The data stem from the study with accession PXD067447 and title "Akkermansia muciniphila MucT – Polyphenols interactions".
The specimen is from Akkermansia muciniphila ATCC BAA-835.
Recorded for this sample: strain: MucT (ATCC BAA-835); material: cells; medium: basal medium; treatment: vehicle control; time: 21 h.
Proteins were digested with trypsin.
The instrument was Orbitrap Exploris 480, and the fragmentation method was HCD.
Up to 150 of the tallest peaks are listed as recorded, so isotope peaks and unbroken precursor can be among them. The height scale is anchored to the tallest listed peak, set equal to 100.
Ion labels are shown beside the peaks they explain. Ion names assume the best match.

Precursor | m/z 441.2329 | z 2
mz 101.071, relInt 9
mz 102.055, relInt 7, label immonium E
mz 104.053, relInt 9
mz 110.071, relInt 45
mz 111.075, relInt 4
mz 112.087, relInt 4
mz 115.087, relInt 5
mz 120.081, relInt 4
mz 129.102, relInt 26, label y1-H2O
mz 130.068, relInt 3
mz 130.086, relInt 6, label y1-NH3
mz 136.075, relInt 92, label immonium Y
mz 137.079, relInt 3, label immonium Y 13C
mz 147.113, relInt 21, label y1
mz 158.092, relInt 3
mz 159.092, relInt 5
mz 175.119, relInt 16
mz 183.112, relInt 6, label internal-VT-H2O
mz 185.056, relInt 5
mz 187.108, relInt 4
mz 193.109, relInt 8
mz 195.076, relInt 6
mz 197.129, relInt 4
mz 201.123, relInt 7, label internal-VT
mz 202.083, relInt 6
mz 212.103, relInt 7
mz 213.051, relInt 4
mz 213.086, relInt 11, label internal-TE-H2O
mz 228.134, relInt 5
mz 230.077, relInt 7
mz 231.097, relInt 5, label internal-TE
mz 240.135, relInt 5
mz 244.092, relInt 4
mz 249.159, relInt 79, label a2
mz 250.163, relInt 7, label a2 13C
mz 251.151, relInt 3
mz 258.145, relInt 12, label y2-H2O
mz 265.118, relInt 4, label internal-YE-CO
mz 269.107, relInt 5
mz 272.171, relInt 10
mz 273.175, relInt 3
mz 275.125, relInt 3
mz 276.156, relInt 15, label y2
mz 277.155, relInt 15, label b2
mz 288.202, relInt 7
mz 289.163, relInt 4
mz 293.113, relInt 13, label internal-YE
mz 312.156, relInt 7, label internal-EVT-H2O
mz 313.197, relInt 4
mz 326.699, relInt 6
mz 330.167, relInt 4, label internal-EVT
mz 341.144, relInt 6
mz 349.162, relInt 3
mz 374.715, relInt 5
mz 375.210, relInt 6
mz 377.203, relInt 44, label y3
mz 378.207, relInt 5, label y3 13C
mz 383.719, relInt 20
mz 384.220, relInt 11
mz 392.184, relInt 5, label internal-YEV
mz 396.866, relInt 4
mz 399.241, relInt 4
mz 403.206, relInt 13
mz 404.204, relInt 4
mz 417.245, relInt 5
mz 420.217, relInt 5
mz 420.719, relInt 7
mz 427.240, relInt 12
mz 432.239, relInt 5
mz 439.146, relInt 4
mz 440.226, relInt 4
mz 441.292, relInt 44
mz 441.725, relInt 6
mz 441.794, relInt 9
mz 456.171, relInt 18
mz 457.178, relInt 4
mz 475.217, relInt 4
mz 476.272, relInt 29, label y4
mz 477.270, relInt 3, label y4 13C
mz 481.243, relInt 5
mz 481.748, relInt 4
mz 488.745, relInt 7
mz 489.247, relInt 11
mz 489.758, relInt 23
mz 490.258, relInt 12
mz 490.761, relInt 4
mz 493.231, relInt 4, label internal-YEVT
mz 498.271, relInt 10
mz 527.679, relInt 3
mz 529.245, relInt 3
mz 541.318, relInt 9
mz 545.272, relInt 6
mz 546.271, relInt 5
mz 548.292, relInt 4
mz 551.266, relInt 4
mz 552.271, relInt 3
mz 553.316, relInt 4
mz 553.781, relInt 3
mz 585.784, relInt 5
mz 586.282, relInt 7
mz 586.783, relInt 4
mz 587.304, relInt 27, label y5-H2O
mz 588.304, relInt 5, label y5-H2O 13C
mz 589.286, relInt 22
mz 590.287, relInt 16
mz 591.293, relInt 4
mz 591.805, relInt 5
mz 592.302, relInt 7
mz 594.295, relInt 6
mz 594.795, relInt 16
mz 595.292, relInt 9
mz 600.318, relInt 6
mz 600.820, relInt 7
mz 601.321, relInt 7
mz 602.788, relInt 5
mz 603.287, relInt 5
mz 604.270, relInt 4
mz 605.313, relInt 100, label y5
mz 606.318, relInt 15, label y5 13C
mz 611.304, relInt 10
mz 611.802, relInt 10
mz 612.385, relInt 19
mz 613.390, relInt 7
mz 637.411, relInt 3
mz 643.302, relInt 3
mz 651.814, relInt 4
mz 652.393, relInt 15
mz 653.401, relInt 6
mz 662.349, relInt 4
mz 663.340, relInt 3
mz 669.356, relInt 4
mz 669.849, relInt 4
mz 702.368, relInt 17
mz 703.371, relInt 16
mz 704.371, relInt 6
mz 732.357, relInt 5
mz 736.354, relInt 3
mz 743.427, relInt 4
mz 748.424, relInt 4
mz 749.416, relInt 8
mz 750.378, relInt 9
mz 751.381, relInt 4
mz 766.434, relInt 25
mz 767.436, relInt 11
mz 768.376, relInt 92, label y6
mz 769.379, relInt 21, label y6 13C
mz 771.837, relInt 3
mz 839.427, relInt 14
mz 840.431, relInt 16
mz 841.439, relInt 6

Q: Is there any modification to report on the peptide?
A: None.

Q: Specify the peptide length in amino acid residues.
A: Peptide length = 7 residues.

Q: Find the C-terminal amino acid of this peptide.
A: Lysine, K.

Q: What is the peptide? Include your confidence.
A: LYEVTEK (prob. 99%)
Likely co-fragmented peptide: INDDNPNHHLWNNR (4+), giving y1 175.12, b2 228.13, y2 289.16, y3 403.21, y4 589.29, y5 702.37, y6 839.43